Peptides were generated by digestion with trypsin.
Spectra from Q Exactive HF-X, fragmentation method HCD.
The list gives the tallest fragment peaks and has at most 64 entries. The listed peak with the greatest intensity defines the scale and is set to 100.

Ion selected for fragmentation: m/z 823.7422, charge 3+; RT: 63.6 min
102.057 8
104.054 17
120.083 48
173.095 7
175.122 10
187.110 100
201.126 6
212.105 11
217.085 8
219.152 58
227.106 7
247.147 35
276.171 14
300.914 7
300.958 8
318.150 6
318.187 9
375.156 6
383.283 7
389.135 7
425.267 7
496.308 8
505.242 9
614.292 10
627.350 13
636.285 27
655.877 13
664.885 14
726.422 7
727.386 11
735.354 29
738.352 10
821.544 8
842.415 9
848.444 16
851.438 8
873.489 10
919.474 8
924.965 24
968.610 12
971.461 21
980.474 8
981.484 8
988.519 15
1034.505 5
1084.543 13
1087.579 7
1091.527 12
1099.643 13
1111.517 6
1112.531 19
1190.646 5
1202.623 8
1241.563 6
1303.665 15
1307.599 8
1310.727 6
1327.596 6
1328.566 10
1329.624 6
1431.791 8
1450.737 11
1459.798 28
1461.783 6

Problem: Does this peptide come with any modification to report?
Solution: No, none.

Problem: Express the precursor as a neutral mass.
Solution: Applying (m/z − 1.00728) × 3 yields 2468.205 Da.

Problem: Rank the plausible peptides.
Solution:
  FVATSDPETAFTDVDFVMAHIR (high, 99%)

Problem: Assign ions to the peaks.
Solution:
175.12  y1 +R
425.27  y3 +HI
496.31  y4 +A
627.35  y5 +M
726.42  y6 +V
873.49  y7 +F
988.52  y8 +D
1087.58  y9 +V
1202.62  y10 +D
1303.67  y11 +T
1450.74  y12 +F
924.97  y16++
247.15  b2 +FV
318.19  b3 +A
219.15  a2
375.16  int ATSD
102.06  E immonium
104.05  M immonium
120.08  F immonium

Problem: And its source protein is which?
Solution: 6-phospho-alpha-glucosidase (RAK27_01595, A0AAW9K4U6, Carnobacterium maltaromaticum), residues 65 to 86.